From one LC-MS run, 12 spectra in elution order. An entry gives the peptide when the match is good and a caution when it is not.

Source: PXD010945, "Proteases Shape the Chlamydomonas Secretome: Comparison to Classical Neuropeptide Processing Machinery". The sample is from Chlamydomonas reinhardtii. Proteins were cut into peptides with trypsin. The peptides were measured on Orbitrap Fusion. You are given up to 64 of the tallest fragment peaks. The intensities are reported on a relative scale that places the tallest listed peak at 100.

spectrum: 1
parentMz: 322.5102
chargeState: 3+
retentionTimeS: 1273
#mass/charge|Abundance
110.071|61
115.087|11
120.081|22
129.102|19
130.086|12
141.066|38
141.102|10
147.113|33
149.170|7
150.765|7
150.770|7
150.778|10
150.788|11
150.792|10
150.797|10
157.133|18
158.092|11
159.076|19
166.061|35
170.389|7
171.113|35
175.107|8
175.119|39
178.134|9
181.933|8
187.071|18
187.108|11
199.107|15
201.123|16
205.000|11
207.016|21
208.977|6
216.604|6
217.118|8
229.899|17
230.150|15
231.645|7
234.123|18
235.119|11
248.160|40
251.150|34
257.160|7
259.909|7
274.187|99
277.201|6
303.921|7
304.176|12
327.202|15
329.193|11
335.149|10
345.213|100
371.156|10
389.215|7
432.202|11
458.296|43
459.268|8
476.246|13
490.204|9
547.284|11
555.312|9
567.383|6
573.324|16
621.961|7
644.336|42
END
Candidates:
1. AIHPASDVR | very high, 98%
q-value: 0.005; Source protein: Fumarylacetoacetase (CHLRE_17g732802v5, A0A2K3CR34); Location: 113-121; Order taken from the database: A1-H3
Peak labels: y1 (175.119) | y2 (274.187) | y3 (389.215) | y4 (476.246) | y5 (547.284) | y6 (644.336) | y1-NH3 (158.092) | y2-NH3 (257.160) | b3-H2O (304.176) | a2 (157.133) | internal-PASD (371.156) | imm. H (110.071)

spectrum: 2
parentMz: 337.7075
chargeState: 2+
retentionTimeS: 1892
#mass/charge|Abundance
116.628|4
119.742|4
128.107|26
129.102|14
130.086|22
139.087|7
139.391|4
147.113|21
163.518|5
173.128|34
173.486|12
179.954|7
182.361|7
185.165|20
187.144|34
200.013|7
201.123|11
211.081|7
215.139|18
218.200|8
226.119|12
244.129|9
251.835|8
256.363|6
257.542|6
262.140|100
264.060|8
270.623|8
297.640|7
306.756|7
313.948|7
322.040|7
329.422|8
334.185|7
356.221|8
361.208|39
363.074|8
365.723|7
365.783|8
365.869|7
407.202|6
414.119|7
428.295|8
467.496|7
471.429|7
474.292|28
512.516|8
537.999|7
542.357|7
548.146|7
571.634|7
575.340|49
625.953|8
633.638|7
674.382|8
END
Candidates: unidentified

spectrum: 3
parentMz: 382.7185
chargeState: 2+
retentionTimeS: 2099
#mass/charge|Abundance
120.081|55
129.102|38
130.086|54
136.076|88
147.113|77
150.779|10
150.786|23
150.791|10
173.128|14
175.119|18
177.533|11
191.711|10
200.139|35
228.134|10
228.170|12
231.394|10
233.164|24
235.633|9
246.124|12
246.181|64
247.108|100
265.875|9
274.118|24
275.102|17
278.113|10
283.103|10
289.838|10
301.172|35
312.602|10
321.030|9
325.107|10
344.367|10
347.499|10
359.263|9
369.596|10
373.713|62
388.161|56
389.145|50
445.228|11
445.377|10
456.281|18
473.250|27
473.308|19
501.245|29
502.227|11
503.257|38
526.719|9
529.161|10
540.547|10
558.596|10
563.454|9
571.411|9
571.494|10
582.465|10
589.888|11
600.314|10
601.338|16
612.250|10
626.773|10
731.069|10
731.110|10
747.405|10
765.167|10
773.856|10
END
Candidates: unassigned

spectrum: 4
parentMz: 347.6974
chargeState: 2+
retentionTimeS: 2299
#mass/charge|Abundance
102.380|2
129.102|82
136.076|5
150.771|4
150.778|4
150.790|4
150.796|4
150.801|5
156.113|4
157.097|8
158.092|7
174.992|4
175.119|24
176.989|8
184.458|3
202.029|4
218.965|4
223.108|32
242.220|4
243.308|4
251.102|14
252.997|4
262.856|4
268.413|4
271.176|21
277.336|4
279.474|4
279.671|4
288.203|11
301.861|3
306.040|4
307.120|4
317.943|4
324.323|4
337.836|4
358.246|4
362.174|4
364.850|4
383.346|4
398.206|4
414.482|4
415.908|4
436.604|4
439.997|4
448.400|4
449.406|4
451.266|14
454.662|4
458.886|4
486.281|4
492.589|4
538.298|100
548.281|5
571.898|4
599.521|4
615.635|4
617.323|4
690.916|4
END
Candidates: unidentified

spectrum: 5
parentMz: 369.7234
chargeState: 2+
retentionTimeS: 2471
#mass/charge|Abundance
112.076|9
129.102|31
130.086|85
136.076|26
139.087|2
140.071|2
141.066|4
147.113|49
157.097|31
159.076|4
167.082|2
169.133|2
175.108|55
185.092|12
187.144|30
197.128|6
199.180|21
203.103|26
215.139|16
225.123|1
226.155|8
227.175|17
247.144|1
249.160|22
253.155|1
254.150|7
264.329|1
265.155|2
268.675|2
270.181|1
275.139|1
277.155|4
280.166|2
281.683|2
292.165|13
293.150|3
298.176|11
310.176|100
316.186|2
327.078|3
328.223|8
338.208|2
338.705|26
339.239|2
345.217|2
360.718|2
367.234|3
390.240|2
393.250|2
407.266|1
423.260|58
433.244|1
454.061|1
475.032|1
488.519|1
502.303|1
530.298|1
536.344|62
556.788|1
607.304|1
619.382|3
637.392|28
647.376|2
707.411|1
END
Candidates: unassigned

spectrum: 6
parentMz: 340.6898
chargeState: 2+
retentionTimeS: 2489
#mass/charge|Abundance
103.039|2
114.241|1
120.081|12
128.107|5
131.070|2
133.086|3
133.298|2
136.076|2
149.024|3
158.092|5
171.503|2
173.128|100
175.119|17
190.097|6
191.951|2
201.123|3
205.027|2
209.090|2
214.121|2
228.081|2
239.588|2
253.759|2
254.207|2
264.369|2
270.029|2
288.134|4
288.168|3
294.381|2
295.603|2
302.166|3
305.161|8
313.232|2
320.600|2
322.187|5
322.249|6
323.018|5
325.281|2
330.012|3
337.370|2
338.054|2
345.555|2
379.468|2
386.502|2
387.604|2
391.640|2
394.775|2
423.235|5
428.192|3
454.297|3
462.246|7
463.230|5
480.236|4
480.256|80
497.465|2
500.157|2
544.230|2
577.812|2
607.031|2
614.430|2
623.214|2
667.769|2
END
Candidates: no confident match

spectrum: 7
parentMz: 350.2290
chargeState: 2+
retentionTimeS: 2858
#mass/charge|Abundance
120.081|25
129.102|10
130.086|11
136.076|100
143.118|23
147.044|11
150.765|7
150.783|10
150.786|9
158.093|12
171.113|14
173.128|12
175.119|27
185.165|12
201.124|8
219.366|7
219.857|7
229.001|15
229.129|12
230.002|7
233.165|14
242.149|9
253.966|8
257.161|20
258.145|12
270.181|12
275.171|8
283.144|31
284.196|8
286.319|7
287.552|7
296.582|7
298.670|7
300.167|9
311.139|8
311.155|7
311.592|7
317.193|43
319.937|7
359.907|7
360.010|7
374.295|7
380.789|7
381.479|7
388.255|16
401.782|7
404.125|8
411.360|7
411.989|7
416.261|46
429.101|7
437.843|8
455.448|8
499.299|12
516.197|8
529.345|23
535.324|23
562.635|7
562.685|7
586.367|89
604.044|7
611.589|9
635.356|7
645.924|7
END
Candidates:
1. LGLVAAR | high, 85%
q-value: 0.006; Order taken from the database: none
Peak labels: y1 (175.119) | y3 (317.193) | y4 (416.261) | y5 (529.345) | y6 (586.367) | b2 (171.113) | b3 (284.196) | y1-NH3 (158.093) | y2-NH3 (229.129) | y3-NH3 (300.167) | a2 (143.118) | internal-VAA (242.149) | internal-GLV (270.181)

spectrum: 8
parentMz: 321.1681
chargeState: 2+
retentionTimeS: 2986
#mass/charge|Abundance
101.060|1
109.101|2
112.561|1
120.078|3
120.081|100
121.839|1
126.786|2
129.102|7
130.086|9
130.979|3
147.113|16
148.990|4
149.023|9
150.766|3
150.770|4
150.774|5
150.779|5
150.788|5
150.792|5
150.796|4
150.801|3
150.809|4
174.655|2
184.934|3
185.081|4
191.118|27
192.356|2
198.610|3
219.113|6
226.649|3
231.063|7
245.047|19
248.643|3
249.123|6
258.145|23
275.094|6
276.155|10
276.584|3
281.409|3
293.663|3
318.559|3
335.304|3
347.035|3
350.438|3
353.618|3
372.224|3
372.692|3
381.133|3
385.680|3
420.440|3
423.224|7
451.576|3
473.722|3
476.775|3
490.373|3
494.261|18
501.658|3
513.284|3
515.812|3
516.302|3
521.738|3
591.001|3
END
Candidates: no confident match

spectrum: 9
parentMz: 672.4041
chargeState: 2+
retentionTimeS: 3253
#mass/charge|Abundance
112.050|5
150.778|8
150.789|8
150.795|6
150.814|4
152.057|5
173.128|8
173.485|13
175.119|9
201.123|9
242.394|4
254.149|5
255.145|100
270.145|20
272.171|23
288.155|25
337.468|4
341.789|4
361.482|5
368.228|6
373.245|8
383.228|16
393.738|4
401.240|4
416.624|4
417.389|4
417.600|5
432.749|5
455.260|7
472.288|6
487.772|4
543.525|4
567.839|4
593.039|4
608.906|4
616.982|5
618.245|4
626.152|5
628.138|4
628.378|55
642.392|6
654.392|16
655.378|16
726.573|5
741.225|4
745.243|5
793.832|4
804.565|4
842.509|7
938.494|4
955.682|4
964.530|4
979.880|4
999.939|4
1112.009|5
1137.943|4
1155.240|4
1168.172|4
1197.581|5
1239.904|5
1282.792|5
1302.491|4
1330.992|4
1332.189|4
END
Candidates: unassigned

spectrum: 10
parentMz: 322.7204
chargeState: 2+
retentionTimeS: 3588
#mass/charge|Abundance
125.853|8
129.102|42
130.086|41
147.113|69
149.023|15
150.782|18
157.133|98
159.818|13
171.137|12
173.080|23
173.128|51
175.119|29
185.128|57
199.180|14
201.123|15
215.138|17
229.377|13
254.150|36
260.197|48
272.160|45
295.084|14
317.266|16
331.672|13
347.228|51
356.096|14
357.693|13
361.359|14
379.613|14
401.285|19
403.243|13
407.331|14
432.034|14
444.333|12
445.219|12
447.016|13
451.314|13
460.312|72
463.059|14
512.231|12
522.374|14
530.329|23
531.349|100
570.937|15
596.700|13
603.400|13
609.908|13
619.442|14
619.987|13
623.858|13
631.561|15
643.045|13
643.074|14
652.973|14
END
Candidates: no peptide assigned

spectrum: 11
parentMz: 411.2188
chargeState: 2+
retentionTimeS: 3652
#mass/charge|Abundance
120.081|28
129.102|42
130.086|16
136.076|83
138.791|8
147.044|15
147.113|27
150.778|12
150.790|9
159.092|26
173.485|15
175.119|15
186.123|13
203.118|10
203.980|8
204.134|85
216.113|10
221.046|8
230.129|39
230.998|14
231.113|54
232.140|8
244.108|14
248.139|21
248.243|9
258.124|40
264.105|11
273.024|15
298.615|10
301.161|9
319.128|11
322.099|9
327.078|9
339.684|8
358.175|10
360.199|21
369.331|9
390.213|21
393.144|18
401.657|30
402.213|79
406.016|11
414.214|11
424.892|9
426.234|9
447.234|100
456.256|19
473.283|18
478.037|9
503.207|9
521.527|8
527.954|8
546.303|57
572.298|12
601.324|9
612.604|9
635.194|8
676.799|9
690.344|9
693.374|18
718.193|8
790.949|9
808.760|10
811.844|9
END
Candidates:
1. QFVGWGK | very high, 99%
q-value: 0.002; Source protein: Lactoylglutathione lyase (CHLRE_04g216100v5, A0A2K3DTQ5); Location: 219-225; Order taken from the database: none
Peak labels: y1 (147.113) | y2 (204.134) | y3 (390.213) | y4 (447.234) | y5 (546.303) | y6 (693.374) | y1-H2O (129.102) | y1-NH3 (130.086) | y2-H2O (186.123) | b2-H2O (258.124) | b3-NH3 (358.175) | b4-H2O (414.214) | a2 (248.139) | p-H2O 2+ (402.213) | internal-GW-CO (216.113) | internal-GW (244.108) | imm. F (120.081) | imm. W (159.092)

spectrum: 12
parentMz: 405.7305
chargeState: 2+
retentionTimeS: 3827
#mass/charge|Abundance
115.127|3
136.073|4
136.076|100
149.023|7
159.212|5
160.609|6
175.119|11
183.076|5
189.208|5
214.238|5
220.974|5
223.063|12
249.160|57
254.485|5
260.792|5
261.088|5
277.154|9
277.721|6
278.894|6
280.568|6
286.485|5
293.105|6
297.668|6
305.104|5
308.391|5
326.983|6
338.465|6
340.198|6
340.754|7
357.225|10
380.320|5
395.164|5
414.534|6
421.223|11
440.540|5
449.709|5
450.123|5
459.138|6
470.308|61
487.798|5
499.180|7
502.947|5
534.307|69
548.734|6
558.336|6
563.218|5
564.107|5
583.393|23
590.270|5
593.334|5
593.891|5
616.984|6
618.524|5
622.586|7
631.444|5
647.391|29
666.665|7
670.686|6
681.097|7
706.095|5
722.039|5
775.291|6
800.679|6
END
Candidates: no reliable match